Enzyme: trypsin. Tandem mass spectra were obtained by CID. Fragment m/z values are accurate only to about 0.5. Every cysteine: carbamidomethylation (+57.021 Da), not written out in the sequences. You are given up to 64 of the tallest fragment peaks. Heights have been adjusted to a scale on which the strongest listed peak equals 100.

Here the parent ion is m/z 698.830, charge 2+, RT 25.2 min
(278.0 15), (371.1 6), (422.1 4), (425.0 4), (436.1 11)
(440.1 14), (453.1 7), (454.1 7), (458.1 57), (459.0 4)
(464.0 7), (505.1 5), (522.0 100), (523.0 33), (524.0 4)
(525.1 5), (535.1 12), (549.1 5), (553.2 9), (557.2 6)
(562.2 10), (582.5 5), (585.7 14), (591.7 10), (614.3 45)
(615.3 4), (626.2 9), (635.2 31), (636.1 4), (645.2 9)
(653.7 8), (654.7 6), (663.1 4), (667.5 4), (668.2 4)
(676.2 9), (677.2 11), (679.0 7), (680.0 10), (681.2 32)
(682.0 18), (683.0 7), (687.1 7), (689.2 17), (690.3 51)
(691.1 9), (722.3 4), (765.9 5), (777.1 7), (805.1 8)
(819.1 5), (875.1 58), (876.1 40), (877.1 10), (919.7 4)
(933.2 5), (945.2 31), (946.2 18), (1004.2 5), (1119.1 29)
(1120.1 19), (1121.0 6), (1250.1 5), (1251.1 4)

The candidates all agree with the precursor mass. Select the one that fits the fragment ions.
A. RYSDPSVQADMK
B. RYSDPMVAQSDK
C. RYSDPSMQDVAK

A
Ion matches (b and y): 11 for A, 6 for B and 5 for C.

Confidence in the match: 0.90
Explained peaks: 522.0 [b4] | 875.1 [y8] | 876.1 [y8 M+1] | 523.0 [b4 M+1] | 1119.1 [b10] | 1120.1 [b10 M+1] | 689.2 [b6-NH3] | 278.0 [y2] | 805.1 [b7] | 464.0 [y4] | 777.1 [a7] | 1004.2 [b9] | 505.1 [b4-NH3] | 933.2 [b8]